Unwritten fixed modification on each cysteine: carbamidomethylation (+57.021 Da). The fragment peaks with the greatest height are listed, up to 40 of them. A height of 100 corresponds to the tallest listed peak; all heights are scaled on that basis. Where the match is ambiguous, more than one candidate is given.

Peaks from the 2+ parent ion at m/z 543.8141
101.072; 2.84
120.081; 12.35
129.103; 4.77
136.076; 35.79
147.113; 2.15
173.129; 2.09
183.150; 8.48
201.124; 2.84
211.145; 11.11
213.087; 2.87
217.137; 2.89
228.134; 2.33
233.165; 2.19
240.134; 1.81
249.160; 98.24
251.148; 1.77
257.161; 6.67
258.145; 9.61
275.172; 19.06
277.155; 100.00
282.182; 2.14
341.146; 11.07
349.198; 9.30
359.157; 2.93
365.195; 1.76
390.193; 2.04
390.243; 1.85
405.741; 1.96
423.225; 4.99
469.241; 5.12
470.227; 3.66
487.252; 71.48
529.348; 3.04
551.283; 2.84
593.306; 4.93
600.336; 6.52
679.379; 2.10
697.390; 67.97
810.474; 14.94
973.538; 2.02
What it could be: {"IYIPLPDQK": "secure, 99%"}
Modifications: none | Chemical formula: C52H83N11O14 | Monoisotopic mass: 1085.6121 Da | Precursor error: +1.4 ppm | Share of listed intensity explained: 92% | Bonds covered: 7 of 8 | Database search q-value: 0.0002 | From protein: Vesicle-fusing ATPase (AXG93_1847s1450, A0A176VH70) | Protein's organism: Marchantia polymorpha | Observed mass: 1085.614 Da | Residues whose order the peaks leave open: P6-D7
Peak identities: 147.11 is y1 +K, 275.17 is y2 +Q, 487.25 is y4 +PD, 600.34 is y5 +L, 697.39 is y6 +P, 349.20 is y6^2, 810.47 is y7 +I, 405.74 is y7^2, 973.54 is y8 +Y, 277.16 is b2 +IY, 390.24 is b3 +I, 129.10 is y1-H2O, 257.16 is y2-H2O, 258.15 is y2-NH3, 469.24 is y4-H2O, 470.23 is y4-NH3, 679.38 is y6-H2O, 249.16 is a2, 183.15 is internal IP-CO, 211.15 is internal IP, 213.09 is internal PD, 341.15 is internal PDQ, 423.23 is internal PLPD, 551.28 is internal PLPDQ, 101.07 is imm(Q), 136.08 is imm(Y)

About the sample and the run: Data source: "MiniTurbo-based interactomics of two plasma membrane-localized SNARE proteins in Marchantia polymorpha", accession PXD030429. Biological source: Marchantia polymorpha. The digestion used trypsin. Instrument = Q Exactive; fragmentation = HCD.